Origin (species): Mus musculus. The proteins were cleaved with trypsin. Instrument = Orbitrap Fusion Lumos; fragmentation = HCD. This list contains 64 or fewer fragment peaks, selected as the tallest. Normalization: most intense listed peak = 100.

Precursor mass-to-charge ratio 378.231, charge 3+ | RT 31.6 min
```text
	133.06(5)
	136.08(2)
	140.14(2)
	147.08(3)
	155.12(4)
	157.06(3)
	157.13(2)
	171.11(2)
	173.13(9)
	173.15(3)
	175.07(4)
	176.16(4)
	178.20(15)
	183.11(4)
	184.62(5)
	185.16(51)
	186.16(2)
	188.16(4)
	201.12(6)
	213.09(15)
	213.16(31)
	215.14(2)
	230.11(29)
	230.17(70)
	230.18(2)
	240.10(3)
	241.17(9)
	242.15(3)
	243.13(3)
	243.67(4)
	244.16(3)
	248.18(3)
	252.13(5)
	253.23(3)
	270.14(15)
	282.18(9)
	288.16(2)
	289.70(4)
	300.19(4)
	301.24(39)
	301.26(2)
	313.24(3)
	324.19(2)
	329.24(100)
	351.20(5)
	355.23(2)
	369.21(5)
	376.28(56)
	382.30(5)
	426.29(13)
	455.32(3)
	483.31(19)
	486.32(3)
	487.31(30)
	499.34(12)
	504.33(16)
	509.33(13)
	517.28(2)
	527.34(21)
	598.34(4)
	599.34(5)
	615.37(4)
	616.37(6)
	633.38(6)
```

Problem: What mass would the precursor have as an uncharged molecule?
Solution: 1131.671 Da, the result of (m/z minus 1.00728) times 3.

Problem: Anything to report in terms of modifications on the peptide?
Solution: Yes, namely a TMT 6/10/11-plex tag on K8.

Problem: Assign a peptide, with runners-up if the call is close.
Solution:
* VISSIEQK[TMT6plex], probability 98%

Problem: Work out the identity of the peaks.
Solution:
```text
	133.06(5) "unassigned"
	136.08(2) "unassigned"
	140.14(2) "unassigned"
	147.08(3) "unassigned"
	155.12(4) "unassigned"
	157.06(3) "unassigned"
	157.13(2) "unassigned"
	171.11(2) "unassigned"
	173.13(9) "unassigned"
	173.15(3) "unassigned"
	175.07(4) "unassigned"
	176.16(4) "unassigned"
	178.20(15) "unassigned"
	183.11(4) "unassigned"
	184.62(5) "unassigned"
	185.16(51) "a2"
	186.16(2) "unassigned"
	188.16(4) "unassigned"
	201.12(6) "unassigned"
	213.09(15) "unassigned"
	213.16(31) "b2"
	215.14(2) "unassigned"
	230.11(29) "unassigned"
	230.17(70) "intact tag"
	230.18(2) "unassigned"
	240.10(3) "unassigned"
	241.17(9) "unassigned"
	242.15(3) "unassigned"
	243.13(3) "unassigned"
	243.67(4) "unassigned"
	244.16(3) "y2-NH3 2+"
	248.18(3) "unassigned"
	252.13(5) "unassigned"
	253.23(3) "unassigned"
	270.14(15) "int(ISS-H2O)"
	282.18(9) "b3-H2O"
	288.16(2) "int(ISS)"
	289.70(4) "unassigned"
	300.19(4) "b3"
	301.24(39) "unassigned"
	301.26(2) "unassigned"
	313.24(3) "unassigned"
	324.19(2) "unassigned"
	329.24(100) "unassigned"
	351.20(5) "unassigned"
	355.23(2) "unassigned"
	369.21(5) "b4-H2O"
	376.28(56) "y1"
	382.30(5) "unassigned"
	426.29(13) "unassigned"
	455.32(3) "unassigned"
	483.31(19) "unassigned"
	486.32(3) "y2-H2O"
	487.31(30) "y2-NH3"
	499.34(12) "unassigned"
	504.33(16) "y2"
	509.33(13) "unassigned"
	517.28(2) "unassigned"
	527.34(21) "unassigned"
	598.34(4) "unassigned"
	599.34(5) "unassigned"
	615.37(4) "y3-H2O"
	616.37(6) "unassigned"
	633.38(6) "y3"
```

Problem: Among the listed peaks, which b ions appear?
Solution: b2 and b3.

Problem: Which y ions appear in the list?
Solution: y1, y2 and y3.

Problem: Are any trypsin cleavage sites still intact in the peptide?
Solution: Missed cleavages: none.